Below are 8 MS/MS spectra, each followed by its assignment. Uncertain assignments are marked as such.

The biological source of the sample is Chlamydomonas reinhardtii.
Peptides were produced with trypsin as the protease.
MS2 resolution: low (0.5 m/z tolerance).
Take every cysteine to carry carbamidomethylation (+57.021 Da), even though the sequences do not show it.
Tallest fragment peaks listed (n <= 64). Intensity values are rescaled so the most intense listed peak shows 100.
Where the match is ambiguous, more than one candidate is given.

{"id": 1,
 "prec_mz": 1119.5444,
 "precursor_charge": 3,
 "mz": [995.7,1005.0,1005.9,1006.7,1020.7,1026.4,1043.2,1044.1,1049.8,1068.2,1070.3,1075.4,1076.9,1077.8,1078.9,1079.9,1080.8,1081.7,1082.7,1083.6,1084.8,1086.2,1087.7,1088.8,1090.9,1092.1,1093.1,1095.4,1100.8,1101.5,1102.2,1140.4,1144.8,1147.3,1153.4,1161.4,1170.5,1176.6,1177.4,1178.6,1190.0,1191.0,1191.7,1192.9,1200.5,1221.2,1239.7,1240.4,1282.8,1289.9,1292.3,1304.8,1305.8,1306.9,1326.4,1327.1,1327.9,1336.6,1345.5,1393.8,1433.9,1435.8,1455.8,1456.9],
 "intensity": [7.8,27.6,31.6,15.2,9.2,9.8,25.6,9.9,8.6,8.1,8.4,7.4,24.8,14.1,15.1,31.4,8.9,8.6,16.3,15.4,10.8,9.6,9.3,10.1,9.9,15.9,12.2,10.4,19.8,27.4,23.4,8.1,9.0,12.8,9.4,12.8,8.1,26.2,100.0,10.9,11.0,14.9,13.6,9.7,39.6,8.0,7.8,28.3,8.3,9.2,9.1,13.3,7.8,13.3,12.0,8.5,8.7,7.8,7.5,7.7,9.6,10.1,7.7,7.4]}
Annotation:
1304.8,y12
1435.8,y13
1239.7,y22++
1082.7,b18++
1282.8,b22++
1336.6,b11-H2O
1305.8,y12 isotope
ID: EVTCCQVVIQHIEDAHMLLDTAISEAMLK isolated at M+2 [50%] / EVTCCQ(+0.98)VVIQHIEDAHMLLDTAISEAMLK isolated at M+1 [5%]
The extra dalton could be deamidation or an isotope peak.

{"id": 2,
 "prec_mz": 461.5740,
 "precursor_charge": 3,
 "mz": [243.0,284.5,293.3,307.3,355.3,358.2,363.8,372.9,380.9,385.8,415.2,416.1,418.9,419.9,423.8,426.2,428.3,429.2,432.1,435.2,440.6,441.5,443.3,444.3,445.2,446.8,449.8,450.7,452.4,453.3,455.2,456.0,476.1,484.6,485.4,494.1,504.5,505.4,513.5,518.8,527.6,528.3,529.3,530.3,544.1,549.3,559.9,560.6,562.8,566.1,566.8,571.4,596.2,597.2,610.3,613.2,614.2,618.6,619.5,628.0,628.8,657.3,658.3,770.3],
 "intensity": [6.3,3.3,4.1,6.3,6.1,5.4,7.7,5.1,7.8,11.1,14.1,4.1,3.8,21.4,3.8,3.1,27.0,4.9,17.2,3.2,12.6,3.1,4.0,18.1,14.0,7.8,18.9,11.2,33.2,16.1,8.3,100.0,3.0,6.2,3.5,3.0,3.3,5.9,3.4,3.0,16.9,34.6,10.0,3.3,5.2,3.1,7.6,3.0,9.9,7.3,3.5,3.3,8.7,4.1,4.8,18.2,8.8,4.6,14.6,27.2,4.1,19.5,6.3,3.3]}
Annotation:
358.2,y4
415.2,y5
528.3,y6
657.3,y7
770.3,y8
385.8,y8++
628.0,y11++
613.2,b4
428.3,b6++
596.2,b4-NH3
456.0,parent-H2O+++
416.1,y5 isotope
529.3,y6 isotope
597.2,b4-NH3 isotope
614.2,b4 isotope
658.3,y7 isotope
ID: KW(+31.99)EHLELGPGGK [85%]

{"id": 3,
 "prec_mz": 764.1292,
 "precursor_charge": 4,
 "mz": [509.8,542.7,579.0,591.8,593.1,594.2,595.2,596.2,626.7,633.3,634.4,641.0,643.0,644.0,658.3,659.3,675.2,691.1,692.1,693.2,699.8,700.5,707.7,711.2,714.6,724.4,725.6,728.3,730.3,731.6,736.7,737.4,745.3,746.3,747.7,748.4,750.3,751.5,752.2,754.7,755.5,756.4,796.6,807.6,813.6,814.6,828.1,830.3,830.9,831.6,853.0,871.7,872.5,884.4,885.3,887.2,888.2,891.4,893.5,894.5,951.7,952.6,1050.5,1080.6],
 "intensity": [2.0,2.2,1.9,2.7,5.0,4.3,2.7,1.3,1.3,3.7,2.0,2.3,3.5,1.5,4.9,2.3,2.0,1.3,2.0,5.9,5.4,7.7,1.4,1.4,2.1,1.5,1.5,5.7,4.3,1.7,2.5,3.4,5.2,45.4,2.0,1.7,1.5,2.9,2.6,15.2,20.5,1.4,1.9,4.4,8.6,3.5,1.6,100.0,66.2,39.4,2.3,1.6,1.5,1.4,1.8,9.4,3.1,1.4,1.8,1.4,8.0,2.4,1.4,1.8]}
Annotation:
658.3,y5
813.6,y13++
887.2,y14++
951.7,y15++
633.3,b5
746.3,b6
831.6,b20+++
754.7,b12-H2O++ or y12-H2O++
634.4,b5 isotope
659.3,y5 isotope
ID: IKDYLLM(+15.99)EEEFVQNQEQLKPQEER isolated at M+1 [98%]

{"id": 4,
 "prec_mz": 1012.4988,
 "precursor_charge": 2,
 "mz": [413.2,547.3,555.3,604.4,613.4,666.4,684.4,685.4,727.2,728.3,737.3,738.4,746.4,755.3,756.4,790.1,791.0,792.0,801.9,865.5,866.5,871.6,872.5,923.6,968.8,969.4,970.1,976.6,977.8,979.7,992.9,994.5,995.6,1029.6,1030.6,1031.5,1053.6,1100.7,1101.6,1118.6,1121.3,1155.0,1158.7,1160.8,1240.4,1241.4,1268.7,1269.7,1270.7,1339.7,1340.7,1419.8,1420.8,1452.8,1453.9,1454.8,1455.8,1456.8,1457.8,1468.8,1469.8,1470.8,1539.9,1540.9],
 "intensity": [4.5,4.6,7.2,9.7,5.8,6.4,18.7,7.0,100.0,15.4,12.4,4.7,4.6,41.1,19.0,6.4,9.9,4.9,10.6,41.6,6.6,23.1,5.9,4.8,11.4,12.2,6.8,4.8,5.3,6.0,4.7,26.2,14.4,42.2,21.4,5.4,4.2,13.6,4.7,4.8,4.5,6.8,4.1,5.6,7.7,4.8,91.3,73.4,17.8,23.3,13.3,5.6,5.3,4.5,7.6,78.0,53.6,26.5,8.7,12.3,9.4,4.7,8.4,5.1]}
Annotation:
547.3,y5
604.4,y6
746.4,y8
1029.6,y11
1100.7,y12
1268.7,y14
1339.7,y15
1468.8,y16
1539.9,y17
413.2,b6
555.3,b8
684.4,b9
755.3,b10
923.6,b12
994.5,b13
1419.8,b18
666.4,b9-H2O
737.3,b10-H2O
976.6,b13-H2O
685.4,b9 isotope
756.4,b10 isotope
995.6,b13 isotope
1030.6,y11 isotope
1101.6,y12 isotope
1269.7,y14 isotope
1340.7,y15 isotope
1420.8,b18 isotope
1469.8,y16 isotope
1540.9,y17 isotope
ID: GAAAAAAAEAPAAPADAAGPSTSR isolated at M+1 [90%]

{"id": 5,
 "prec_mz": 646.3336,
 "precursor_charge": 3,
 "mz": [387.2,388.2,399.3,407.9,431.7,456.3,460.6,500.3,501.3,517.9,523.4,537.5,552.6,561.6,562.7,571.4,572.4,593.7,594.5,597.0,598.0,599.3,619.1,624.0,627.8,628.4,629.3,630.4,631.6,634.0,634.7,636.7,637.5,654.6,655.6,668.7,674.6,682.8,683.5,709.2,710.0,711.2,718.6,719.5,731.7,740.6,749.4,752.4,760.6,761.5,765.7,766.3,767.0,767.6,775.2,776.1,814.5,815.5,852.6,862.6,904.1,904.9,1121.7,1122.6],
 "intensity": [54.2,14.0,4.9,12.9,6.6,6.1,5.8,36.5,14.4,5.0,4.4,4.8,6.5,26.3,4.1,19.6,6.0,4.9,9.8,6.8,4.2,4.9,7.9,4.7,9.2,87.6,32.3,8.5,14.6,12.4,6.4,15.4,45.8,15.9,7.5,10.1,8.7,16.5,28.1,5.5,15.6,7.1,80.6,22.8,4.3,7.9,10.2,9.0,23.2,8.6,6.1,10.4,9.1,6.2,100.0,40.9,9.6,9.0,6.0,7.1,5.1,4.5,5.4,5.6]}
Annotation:
387.2,y3
500.3,y4
571.4,y5
628.4,y6
814.5,y7
407.9,y7++
537.5,y10++
740.6,y14++
904.1,y17++
456.3,b5
749.4,b8
862.6,b9
431.7,b9++
517.9,b11++
1121.7,b12
561.6,b12++
654.6,b13++
718.6,b15++
775.2,b16++
682.8,b14++ or y13-H2O++
388.2,y3 isotope
501.3,y4 isotope
572.4,y5 isotope
629.3,y6 isotope
ID: GANGRPPVIGDSWGALPDR isolated at M+2 [99%]

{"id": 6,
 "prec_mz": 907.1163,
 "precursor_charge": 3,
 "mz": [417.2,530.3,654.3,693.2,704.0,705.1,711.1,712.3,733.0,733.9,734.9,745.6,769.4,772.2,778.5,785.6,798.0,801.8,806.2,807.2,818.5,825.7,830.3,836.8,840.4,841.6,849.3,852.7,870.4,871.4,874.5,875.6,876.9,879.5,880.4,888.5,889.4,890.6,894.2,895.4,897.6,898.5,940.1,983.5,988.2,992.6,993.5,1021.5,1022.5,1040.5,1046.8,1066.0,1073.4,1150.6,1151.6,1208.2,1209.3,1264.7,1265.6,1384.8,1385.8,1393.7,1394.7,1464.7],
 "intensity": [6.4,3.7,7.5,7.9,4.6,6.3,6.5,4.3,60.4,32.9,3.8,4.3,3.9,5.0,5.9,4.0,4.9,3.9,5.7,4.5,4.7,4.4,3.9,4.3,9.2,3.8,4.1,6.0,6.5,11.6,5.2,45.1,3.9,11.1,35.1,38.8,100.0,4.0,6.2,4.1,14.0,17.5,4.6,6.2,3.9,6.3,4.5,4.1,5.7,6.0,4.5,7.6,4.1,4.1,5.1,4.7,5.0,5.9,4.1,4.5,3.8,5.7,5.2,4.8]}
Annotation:
417.2,y3
983.5,y9
1040.5,y10
654.3,y13++
875.6,y17++
940.1,y19++
840.4,b7
1264.7,b12
1151.6,b23++
1208.2,b24++
1022.5,y10-H2O
1393.7,b13-H2O
841.6,b7 isotope
1265.6,b12 isotope
1394.7,b13-H2O isotope
ID: MEPLQLQAGPQAM(+15.99)PAVGGGPEPELER isolated at M+1 [35%]

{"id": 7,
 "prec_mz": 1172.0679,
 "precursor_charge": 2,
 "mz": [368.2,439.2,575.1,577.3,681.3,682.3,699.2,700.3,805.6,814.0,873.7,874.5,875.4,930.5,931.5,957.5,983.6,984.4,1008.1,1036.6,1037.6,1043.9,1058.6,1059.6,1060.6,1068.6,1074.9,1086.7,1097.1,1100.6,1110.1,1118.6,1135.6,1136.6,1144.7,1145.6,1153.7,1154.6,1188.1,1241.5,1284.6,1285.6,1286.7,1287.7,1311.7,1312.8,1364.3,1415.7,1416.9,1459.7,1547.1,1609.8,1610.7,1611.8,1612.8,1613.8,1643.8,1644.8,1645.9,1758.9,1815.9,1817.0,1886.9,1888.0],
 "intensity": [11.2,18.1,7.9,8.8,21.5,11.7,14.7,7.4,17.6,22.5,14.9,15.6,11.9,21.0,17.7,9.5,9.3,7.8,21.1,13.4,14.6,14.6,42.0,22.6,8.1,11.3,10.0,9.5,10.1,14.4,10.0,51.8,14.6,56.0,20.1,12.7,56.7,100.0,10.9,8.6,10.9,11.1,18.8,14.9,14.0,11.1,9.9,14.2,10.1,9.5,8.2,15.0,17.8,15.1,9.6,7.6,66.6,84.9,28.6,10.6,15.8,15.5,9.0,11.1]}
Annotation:
930.5,y9
1058.6,y11
1286.7,y13
1415.7,y14
1643.8,y16
1758.9,y17
1815.9,y18
1886.9,y19
1008.1,y21++
699.2,b9
1284.6,b14
983.6,y10-H2O
368.2,b5-NH3
439.2,b6-NH3
681.3,b9-H2O
700.3,b9 isotope
1059.6,y11 isotope
1287.7,y13 isotope
1416.9,y14 isotope
1817.0,y18 isotope
1888.0,y19 isotope
ID: QGAAGAAGDPMELDGAGGLQDISLK isolated at M+1 [99%]

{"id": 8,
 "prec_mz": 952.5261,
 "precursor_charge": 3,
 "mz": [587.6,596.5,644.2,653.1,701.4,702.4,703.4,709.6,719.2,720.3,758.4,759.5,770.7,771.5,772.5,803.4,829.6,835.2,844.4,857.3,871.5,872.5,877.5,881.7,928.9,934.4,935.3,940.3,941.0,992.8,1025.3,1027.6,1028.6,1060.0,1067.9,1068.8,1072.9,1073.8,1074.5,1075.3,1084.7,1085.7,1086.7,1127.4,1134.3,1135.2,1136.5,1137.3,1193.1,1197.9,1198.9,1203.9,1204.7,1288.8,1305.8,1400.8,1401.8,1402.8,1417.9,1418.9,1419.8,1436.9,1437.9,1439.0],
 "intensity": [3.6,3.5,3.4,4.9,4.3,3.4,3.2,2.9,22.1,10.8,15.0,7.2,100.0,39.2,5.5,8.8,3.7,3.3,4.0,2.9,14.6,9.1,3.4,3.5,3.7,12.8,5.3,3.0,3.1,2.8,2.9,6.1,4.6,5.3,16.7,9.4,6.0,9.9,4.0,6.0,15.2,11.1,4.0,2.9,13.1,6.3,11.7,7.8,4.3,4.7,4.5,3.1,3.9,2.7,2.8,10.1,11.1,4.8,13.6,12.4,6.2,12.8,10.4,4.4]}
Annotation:
701.4,y6
758.4,y7
871.5,y8
1027.6,y10
1084.7,y11
1197.9,y12
1436.9,y15
719.2,y15++
881.7,y18++
1067.9,y21++
1136.5,y22++
1305.8,y25++
1417.9,b12
1074.5,b9-H2O
1400.8,b12-NH3
759.5,y7 isotope
872.5,y8 isotope
1028.6,y10 isotope
1085.7,y11 isotope
1401.8,b12-NH3 isotope
1418.9,b12 isotope
1437.9,y15 isotope
ID: QDILLHPCDVLIPAAIGGVIGPEEAKK isolated at M+2 [99%]